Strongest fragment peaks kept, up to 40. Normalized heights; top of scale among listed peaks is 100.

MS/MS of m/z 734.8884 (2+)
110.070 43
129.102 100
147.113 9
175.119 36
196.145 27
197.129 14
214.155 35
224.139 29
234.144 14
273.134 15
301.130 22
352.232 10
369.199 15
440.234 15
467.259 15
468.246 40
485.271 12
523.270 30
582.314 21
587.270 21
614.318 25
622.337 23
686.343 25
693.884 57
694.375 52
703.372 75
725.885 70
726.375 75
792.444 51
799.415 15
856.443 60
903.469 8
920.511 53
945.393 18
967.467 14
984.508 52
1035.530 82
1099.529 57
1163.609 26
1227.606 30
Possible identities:
#1 QLKDQGLVM(+15.99)AGHR | very high
Calculated monoisotopic mass: 1467.7616 Da; Precursor error: +0.4 ppm; Explained intensity: 63%; Taxon: Sordaria macrospora; Order not shown by the fragments: Q1-L2, G11-H12
Matched peaks:
110.070 43 imm H
129.102 100 unassigned
147.113 9 unassigned
175.119 36 y1
196.145 27 unassigned
197.129 14 unassigned
214.155 35 a2
224.139 29 b2-H2O
234.144 14 unassigned
273.134 15 unassigned
301.130 22 unassigned
352.232 10 b3-H2O
369.199 15 y3
440.234 15 y4
467.259 15 b4-H2O
468.246 40 b4-NH3
485.271 12 b4
523.270 30 y5-CH4SO
582.314 21 y11-CH4SO(2+)
587.270 21 y5
614.318 25 y11(2+)
622.337 23 y6-CH4SO
686.343 25 y6
693.884 57 unassigned
694.375 52 unassigned
703.372 75 unassigned
725.885 70 parent-H2O(2+)
726.375 75 parent-NH3(2+)
792.444 51 y8-CH4SO
799.415 15 y7
856.443 60 y8
903.469 8 unassigned
920.511 53 unassigned
945.393 18 unassigned
967.467 14 y9-NH3
984.508 52 y9
1035.530 82 y10-CH4SO
1099.529 57 y10
1163.609 26 unassigned
1227.606 30 unassigned

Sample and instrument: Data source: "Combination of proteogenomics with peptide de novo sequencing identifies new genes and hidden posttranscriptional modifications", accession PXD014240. Material from Sordaria macrospora was analysed. Sample details: strain: R19027 (wild type); genotype: wild type; genome: PRJNA391581; material: mycelium; time: 7 days; medium: BMM liquid medium; method: trypsin digestion, pH 8. Proteolytic enzyme: trypsin.